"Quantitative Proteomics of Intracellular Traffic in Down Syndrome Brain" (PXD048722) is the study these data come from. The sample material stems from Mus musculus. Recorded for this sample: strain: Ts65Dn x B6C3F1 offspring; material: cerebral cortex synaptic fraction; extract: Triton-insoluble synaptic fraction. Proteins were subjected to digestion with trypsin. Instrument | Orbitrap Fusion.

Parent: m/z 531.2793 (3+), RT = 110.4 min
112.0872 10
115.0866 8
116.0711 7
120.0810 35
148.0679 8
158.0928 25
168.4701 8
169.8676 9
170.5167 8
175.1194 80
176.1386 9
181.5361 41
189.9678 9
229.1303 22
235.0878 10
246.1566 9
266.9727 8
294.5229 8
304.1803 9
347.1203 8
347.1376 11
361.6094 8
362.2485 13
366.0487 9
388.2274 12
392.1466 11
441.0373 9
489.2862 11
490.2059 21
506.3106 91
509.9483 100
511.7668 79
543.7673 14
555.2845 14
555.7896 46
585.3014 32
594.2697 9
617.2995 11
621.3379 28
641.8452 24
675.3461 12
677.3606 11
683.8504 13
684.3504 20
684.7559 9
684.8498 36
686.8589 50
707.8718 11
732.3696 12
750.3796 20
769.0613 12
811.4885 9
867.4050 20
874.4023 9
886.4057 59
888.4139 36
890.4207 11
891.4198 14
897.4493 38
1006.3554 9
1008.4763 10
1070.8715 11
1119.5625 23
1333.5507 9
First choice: [+304.2071]-SM[+15.9949]RFEDFLAR
ID confidence: almost certain, 99%
Next best: nothing close
PTMs: a TMTpro tag on the N-terminus and oxidation on M2
Molecular formula: C64[13C]7H111N17[15N]2O20S
Calculated monoisotopic mass: 1590.8149 Da
Bonds covered: 7 of 9
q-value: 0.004
Source protein: 2-oxoglutarate dehydrogenase-like, mitochondrial (Ogdhl, E9Q7L0)
Location: 267-276
Organism: Mus musculus
Precursor neutral mass: 1590.816 Da
Residues the ladder does not order: S1-R3
Identified fragments: {"112.0872": "Imm-R-NH3", "120.0810": "Imm-F", "158.0928": "y1-NH3+", "175.1194": "y1+", "229.1303": "y2-NH3+", "246.1566": "y2+", "392.1466": "internal FED", "489.2862": "y4-NH3+", "506.3106": "y4+", "509.9483": "prec-CH4SO+++", "543.7673": "b6++", "617.2995": "b7++", "621.3379": "y5+", "732.3696": "y6-H2O+", "750.3796": "y6+", "897.4493": "y7+"}